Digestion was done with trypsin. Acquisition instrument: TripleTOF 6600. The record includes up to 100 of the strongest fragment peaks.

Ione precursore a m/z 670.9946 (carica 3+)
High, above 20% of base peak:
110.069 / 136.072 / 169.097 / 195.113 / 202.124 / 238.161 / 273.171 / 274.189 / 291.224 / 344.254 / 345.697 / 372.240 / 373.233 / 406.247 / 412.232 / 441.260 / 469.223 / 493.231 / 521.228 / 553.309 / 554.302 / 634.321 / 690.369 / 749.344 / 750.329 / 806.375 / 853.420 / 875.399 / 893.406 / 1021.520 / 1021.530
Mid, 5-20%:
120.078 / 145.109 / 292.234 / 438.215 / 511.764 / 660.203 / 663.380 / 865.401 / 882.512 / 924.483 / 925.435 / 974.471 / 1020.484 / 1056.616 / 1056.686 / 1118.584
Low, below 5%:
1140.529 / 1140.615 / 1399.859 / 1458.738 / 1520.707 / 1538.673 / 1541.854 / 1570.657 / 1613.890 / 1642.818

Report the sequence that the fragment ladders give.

Precursor m/z = 670.9946, charge = 3+, neutral mass = 2009.962 Da.

From a start of water plus a proton (19.018), the y ions read from the C-terminal end:
y1 291.224: +272.206 = K(+144.10)
y2 406.247: +115.023 = D
y3 553.309: +147.062 = F
y4 690.369: +137.060 = H
y5 853.420: +163.051 = Y
y7 1021.520: +168.100 = a gap that could be A + P
y8 1118.584: +97.064 = P
From the last y ion up to MH+: 892.39 = an unassigned stretch

Take a proton (1.007) as the start and read the b series from the N-terminus:
b1 202.124: +201.117 = G with the terminal +144.10
b2 273.171: +71.047 = A
b3 372.240: +99.069 = V
b4 521.228: +148.988 = C(+45.99)
b5 634.321: +113.093 = L/I
b6 749.344: +115.023 = D
b7 806.375: +57.031 = G
b8 893.406: +87.031 = S

The steps fix [iTRAQ4plex]-GAVC[Methylthio]LDGSP<168.100>YHFDK[iTRAQ4plex], where a mass stands for residues that they leave open. Leu and Ile weigh the same, so both are written L.

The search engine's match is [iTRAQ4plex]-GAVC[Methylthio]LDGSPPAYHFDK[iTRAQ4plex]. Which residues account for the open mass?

Gap 168.100 -> PA (168.090)
Total: 2009.958 Da calculated, 2009.962 Da from the precursor.

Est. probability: 99%
Marked peaks:
  110.069 imm H
  120.078 imm F
  145.109 cleaved tag
  169.097 int PA
  195.113 y2-NH3++
  202.124 b1
  273.171 b2
  274.189 y1-NH3
  291.224 y1
  344.254 a3
  345.697 y4++
  372.240 b3
  406.247 y2
  469.223 int PAYH
  521.228 b4
  553.309 y3
  634.321 b5
  690.369 y4
  749.344 b6
  806.375 b7
  853.420 y5
  865.401 a8
  875.399 b8-H2O
  893.406 b8
  924.483 y6
  1021.520 y7
  1118.584 y8
  1140.529 b11-H2O